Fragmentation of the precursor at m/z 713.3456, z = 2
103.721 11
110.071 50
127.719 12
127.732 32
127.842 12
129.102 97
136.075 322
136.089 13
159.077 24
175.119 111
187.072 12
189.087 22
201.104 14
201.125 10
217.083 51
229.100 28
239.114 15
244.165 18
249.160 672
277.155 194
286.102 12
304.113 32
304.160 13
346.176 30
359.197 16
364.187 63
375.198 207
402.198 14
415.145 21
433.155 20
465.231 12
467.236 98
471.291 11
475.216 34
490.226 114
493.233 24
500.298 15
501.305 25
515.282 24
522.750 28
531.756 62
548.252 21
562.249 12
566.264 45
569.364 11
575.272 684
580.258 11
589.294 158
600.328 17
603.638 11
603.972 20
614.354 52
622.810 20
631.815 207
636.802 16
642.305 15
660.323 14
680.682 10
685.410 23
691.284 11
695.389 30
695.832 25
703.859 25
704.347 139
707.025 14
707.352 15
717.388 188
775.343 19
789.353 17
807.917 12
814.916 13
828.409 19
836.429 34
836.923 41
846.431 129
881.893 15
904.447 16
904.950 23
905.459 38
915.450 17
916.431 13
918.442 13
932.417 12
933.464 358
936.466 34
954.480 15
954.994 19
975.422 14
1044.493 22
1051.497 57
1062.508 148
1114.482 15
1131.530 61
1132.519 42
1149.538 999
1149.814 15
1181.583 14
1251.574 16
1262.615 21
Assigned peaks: 175.119 y1, 304.160 y2, 375.198 y3, 490.226 y4, 589.294 y5, 717.388 y6, 359.197 y6^2, 846.431 y7, 933.464 y8, 467.236 y8^2, 1062.508 y9, 531.756 y9^2, 1149.538 y10, 575.272 y10^2, 1262.615 y11, 631.815 y11^2, 277.155 b2, 364.187 b3, 493.233 b4, 580.258 b5, 936.466 b8, 1051.497 b9, 1251.574 b11, 915.450 y8-18, 916.431 y8-17, 1044.493 y9-18, 522.750 y9-18^2, 1131.530 y10-18, 1132.519 y10-17, 566.264 y10-18^2, 622.810 y11-18^2, 346.176 b3-18, 475.216 b4-18, 562.249 b5-18, 249.160 a2, 465.231 a4, 704.347 precursor-18^2, 159.077 internal DA-28, 187.072 internal DA, 189.087 internal SE-28, 201.125 internal IS, 217.083 internal SE, 286.102 internal SES-18, 304.113 internal SES, 433.155 internal SESE, 136.075 Y immonium
Putative peptide: YISESEKVDAER, high, 99%
Modified residues: none; Elemental formula: C60H96N16O24; Calculated monoisotopic mass: 1424.6783 Da; Precursor mass error: -1.2 ppm; Backbone bonds with an ion: 11 of 11; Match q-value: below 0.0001; From protein: Uncharacterized protein (Amuc_0332, B2UMW5); Taxon: Akkermansia muciniphila; Observed mass: 1424.677 Da; Stretches of unproven order: none

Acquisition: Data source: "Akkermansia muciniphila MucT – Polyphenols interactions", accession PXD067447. Organism of origin: Akkermansia muciniphila ATCC BAA-835. The sample: strain: MucT (ATCC BAA-835); material: cells; medium: basal medium; treatment: vehicle control; time: 21 h. Protein digestion was performed with trypsin. The spectra come from Orbitrap Exploris 480, and fragmentation was by HCD.